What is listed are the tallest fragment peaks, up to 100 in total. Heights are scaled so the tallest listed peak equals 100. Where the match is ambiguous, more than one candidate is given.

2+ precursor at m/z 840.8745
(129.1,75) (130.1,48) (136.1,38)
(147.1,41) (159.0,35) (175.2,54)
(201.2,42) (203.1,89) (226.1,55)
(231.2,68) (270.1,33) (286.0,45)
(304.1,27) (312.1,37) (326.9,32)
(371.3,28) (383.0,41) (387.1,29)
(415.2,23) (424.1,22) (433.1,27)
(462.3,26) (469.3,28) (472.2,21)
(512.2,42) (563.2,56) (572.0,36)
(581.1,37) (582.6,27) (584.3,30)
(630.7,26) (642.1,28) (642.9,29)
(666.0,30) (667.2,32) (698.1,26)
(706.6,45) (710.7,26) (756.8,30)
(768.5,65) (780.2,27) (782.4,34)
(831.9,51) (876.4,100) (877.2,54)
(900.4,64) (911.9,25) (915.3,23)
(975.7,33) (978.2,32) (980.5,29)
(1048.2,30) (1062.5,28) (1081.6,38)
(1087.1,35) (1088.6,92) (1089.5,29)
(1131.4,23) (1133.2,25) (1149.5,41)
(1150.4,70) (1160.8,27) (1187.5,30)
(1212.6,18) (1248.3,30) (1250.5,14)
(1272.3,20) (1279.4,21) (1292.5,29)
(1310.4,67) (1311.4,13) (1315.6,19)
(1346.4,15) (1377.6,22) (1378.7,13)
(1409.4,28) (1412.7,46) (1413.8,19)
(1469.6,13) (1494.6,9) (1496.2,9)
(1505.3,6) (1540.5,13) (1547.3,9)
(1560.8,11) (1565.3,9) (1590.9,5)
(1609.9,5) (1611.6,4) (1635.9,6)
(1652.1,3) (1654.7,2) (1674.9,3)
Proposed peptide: MATEVSADPLGDEW(diox)K (prob. 0.60)
Measured neutral mass: 1679.734 Da
Peak assignments:
129.1: y_1-H2O
147.1: y_1
175.2: a_2
203.1: b_2
286.0: b_3-H2O
304.1: b_3
415.2: b_4-H2O
433.1: b_4
666.0: y_5
831.9: prec-H2O 2+
876.4: y_7
877.2: y_7 13C
1062.5: y_9
1131.4: y_10-H2O
1149.5: y_10
1187.5: b_12
1248.3: y_11
1377.6: y_12
1378.7: y_12 13C

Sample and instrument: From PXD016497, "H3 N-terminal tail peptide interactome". Source species: Xenopus laevis. Conditions of this sample: material: egg extract; extract: biotinylated H3.3 N-terminal tail peptide pull-down, streptavidin beads. Cleaved with trypsin. Fragmentation: HCD; instrument: Orbitrap Fusion. Fragment m/z values are accurate only to about 0.5.